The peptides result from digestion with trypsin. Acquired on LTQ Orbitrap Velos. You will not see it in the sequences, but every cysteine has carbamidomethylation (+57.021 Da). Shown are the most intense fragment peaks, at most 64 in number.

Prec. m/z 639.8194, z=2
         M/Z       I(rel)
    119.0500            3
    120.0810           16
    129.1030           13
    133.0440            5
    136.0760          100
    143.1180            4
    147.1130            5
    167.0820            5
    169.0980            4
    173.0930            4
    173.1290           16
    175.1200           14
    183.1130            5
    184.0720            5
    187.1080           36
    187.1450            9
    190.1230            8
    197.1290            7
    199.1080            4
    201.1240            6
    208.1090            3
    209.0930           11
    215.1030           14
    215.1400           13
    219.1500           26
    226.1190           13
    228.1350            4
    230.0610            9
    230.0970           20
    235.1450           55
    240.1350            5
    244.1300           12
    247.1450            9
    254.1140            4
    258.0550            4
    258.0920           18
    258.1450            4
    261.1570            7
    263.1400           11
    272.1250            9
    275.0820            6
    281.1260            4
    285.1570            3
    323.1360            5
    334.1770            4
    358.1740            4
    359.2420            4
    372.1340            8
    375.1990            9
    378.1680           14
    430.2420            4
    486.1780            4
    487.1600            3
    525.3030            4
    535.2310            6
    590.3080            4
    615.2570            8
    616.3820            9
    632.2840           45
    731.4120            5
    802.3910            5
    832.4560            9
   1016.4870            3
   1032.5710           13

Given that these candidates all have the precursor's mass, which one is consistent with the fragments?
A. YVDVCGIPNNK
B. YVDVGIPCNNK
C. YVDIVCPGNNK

Choose B, YVDVGIPCNNK.

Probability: 99%
Fragment ions:
y1: 147.1130
y2: 261.1570
y3: 375.1990
y4: 535.2310
y5: 632.2840
y7: 802.3910
y9: 1016.4870
b2: 263.1400
b3: 378.1680
y1-H2O: 129.1030
y2-NH3: 244.1300
y3-NH3: 358.1740
y5-NH3: 615.2570
a2: 235.1450
int VD-CO: 187.1080
int VD: 215.1030
int PC-CO: 230.0970
int PC: 258.0920
int DVG: 272.1250
int CN: 275.0820
int PCN: 372.1340
int PCNN: 486.1780
imm. C(cam): 133.0440
imm. Y: 136.0760